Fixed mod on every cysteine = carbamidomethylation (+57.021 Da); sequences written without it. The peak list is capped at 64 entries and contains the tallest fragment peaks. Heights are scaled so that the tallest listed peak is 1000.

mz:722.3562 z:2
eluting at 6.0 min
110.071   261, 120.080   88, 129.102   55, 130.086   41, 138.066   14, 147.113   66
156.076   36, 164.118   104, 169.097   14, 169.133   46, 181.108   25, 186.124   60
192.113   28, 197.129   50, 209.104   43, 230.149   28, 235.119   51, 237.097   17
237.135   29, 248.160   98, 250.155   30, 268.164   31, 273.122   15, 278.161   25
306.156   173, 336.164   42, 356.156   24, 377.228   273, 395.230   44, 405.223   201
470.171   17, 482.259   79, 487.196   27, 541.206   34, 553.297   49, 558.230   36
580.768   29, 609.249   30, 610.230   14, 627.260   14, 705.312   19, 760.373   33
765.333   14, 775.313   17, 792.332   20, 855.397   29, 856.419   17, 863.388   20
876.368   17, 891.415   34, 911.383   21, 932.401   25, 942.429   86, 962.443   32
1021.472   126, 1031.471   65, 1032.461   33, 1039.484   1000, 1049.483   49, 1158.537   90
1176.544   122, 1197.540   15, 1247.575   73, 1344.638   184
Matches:
1) VPAHPSGNMASFTK 0.99
Elemental formula: C63H98N18O19S | Monoisotopic mass: 1442.6976 Da | Bonds covered: 12 of 13 | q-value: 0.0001 | Order not shown by the fragments: G7-N8
Fragment matches:
110.07,H immonium
120.08,F immonium
129.10,y1-18
130.09,y1-17
147.11,y1
169.10,int(PA)
169.13,a2
181.11,int(AH-28)
197.13,b2
209.10,int(AH)
230.15,y2-18
235.12,int(HP)
248.16,y2
250.16,b3-18
268.16,b3
306.16,int(PAH)
356.16,int(PSGN)
377.23,a4
395.23,y3
405.22,b4
482.26,y4
487.20,int(PSGNM)
553.30,y5
558.23,int(PSGNMA)
760.37,b8
855.40,y8
891.42,b9
942.43,y9
962.44,b10
1021.47,y10-18
1031.47,b11-18
1032.46,b11-17
1039.48,y10
1049.48,b11
1158.54,y11-18
1176.54,y11
1247.58,y12
1344.64,y13

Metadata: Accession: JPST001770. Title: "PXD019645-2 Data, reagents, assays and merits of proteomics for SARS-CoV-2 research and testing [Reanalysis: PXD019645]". Digestion of the proteins employed trypsin. The instrument used was Orbitrap Fusion Lumos.